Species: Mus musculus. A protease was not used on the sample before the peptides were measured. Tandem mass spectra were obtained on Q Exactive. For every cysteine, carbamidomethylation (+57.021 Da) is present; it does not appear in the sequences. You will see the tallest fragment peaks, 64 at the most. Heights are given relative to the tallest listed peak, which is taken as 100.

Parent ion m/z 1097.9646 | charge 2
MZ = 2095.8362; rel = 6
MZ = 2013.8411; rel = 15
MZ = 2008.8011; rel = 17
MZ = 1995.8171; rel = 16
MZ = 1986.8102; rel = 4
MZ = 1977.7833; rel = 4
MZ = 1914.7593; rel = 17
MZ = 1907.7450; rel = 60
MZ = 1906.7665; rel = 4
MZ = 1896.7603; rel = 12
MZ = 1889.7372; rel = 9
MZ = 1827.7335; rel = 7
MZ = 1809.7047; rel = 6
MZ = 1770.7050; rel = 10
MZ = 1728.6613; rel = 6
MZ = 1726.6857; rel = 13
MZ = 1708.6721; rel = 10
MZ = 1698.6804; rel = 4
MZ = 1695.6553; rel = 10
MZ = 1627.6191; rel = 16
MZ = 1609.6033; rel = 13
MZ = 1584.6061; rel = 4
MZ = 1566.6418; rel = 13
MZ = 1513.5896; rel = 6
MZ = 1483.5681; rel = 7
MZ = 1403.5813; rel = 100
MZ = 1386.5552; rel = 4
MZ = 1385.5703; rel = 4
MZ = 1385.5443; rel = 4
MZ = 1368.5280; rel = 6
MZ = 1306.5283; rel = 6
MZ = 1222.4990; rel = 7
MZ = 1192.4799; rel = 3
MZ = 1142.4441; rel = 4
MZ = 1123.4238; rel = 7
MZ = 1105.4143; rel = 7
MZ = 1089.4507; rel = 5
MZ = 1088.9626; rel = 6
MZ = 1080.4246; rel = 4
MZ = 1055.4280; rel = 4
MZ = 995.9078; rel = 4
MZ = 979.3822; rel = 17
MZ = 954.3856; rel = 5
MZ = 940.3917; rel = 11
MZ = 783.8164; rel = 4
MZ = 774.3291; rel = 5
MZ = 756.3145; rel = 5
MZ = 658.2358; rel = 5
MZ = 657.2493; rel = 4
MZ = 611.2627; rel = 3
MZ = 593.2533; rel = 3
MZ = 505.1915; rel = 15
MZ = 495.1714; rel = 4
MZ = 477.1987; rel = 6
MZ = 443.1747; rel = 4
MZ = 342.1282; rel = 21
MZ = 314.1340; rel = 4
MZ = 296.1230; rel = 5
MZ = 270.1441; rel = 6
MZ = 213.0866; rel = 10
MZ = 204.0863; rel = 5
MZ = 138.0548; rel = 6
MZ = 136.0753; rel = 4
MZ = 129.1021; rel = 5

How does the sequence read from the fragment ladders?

Charge 2+ and m/z 1097.9646 put the neutral mass of the precursor at 2193.915 Da.

y-ion ladder, read starting at the C-terminus, from H2O plus a proton (19.018):
y 940.3917: +921.3739 = residues not identified by this step
y 1055.4280: +115.0363 = D
y 1192.4799: +137.0519 = H
y 1306.5283: +114.0484 = possibly N, or G + G
y 1403.5813: +97.0530 = P
y 1566.6418: +163.0605 = Y
y 1907.7450: +341.1032 = residues not identified by this step
y 2008.8011: +101.0561 = T
y 2095.8362: +87.0351 = S
MH+ minus the last y ion: 99.09 = V

The b series is read from the N-terminus and starts from a proton (1.007):
b 1770.7050: +1769.6977 = residues not identified by this step
b 1827.7335: +57.0285 = G
b 1914.7593: +87.0258 = S
b 2013.8411: +99.0818 = V
End of the b ladder to MH+ - H2O: 163.07 = Y

b 1770.7050 plus y 940.3917 differs from the neutral mass plus two protons by 515.17 = residues not identified by this step

So far the sequence reads VST{341.1032}YP{114.0484}HD{515.17}GSVY, with masses in place of the unread parts.

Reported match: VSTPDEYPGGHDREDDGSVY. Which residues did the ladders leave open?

- PDE: calculated 341.122, observed 341.1032
- GG: calculated 114.043, observed 114.0484
- REDD: calculated 515.198, observed 515.17
Calculated mass 2193.909 Da; observed 2193.915 Da.

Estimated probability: 0.99
Annotated peaks: immonium Y = 136.0753; PD internal = 213.0866; b3-H2O = 270.1441; TPD-H2O internal = 296.1230; TPD internal = 314.1340; PDE internal = 342.1282; TPDE internal = 443.1747; PDEY internal = 505.1915; b6-H2O = 611.2627; b7-H2O = 774.3291; y14++ = 783.8164; y8 = 940.3917; y17++ = 954.3856; y18-H2O++ = 995.9078; y9 = 1055.4280; parent-H2O++ = 1088.9626; parent-NH3++ = 1089.4507; y10 = 1192.4799; y12 = 1306.5283; y13-H2O = 1385.5703; y13-NH3 = 1386.5552; y13 = 1403.5813; y14 = 1566.6418; y15 = 1695.6553; b16 = 1770.7050; b17-H2O = 1809.7047; b17 = 1827.7335; y17-H2O = 1889.7372; b18-H2O = 1896.7603; y17 = 1907.7450; b18 = 1914.7593; b19-H2O = 1995.8171; y18 = 2008.8011; b19 = 2013.8411; y19 = 2095.8362